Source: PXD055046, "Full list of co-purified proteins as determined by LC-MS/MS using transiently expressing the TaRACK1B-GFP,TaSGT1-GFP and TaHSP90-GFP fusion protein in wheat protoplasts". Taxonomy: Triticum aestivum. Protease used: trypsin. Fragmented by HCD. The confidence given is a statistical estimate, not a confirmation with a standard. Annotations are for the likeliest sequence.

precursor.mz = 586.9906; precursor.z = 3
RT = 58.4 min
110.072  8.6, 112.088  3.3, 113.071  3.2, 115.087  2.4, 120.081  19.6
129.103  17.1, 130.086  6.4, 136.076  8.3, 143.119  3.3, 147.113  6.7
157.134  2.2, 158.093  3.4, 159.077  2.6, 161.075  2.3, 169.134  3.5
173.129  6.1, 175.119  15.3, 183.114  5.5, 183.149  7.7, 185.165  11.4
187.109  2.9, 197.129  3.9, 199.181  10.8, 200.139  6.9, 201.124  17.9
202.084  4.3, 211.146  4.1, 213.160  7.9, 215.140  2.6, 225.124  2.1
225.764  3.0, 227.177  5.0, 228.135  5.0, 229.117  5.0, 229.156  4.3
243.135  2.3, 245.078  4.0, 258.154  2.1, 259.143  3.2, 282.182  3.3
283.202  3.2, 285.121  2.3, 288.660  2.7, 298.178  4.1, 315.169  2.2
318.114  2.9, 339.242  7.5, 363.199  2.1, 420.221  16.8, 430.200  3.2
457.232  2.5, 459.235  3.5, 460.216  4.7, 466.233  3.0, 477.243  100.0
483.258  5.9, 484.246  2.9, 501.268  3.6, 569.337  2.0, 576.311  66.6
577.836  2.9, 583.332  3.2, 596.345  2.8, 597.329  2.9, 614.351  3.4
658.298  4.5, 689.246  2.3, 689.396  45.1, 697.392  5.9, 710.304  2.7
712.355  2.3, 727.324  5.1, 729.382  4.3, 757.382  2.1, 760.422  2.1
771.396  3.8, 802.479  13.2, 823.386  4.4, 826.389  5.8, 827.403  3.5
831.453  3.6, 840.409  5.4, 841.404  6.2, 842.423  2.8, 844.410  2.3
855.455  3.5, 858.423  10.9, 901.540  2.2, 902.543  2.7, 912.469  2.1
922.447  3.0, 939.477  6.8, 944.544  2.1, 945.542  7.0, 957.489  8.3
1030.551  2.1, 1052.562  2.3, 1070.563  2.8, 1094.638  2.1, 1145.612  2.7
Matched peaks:
y(5) 477.243
y(6) 576.311
y(7) 689.396
b(2) 201.124
y(4) 420.221
y(1) 175.119
y(8) 802.479
VI-CO internal 185.165
b(8) 858.423
IL-CO internal 199.181
b(9) 957.489
VI internal 213.160
NL-CO internal 200.139
b(9)-H2O 939.477
a(2) 173.129
b(5)-H2O 483.258
b(2)-H2O 183.114
b(8)-H2O 840.409
LD internal 229.117
NL internal 228.135
IL internal 227.177
y(5)-NH3 460.216
SN internal 202.084
b(7) 729.382
DE internal 245.078
b(5) 501.268
y(5)-H2O 459.235
y(1)-NH3 158.093
b(6) 614.351
immonium R-NH3 112.088
b(3)-H2O 282.182
y(2)-NH3 259.143
b(5)-NH3 484.246
SV internal 187.109
b(6)-NH3 597.329
b(6)-H2O 596.345
y(6)++ 288.660
y(11) 1145.612
LDEV internal 457.232
b(7)-NH3 712.355
b(10)-H2O 1052.562
SNL internal 315.169
y(3) 363.199
y(2)-H2O 258.154
Best match: LSVSNLDEVILVGGSTR, probability 0.99
Monoisotopic mass: 1757.9523 Da; Matched intensity: 65%; Cleavages seen: 12 of 16; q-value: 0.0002; Neutral mass: 1757.950 Da